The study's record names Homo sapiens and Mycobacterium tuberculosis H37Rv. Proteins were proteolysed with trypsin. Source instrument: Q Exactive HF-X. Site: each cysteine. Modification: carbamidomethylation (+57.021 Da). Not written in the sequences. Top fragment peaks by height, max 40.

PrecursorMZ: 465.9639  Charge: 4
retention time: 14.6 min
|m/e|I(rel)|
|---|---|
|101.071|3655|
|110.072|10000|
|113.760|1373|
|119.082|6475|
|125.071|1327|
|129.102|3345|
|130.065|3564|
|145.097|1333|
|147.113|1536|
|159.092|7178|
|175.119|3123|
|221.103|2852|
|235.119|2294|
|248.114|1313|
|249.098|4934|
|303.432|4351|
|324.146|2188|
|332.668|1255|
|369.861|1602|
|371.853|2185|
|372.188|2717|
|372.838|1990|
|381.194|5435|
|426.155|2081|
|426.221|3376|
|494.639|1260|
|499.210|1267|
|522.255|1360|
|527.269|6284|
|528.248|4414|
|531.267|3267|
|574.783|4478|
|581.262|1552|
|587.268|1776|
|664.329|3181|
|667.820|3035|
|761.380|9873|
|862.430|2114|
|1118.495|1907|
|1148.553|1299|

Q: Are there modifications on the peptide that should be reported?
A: No modification to report.

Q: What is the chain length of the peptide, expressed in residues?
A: 15 residues long.

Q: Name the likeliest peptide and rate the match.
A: TCQHWSAQTPHTHNR (prob. 0.99)

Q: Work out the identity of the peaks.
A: 110.072 is imm(H) | 761.380 is y6 | 159.092 is imm(W) | 527.269 is y4 | 381.194 is y6++ | 574.783 is y10++ | 101.071 is imm(Q) | 426.221 is y3 | 531.267 is y9++ | 664.329 is y5 | 175.119 is y1 | 667.820 is y11++ | 372.188 is y6-H2O++ | 235.119 is int. PH | 324.146 is int. HW | 862.430 is y7 | 426.155 is int. CQH | 587.268 is y14+++ | 522.255 is y9-H2O++ | 1148.553 is y10 | 332.668 is y5++

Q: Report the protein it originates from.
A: Plasminogen (PLG, P00747, Homo sapiens), residues 295 to 309.

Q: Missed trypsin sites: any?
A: No site was missed.

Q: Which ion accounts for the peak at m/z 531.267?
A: Ion y9++ is the peak at m/z 531.267: the last 9 residues (AQTPHTHNR), charge 2+.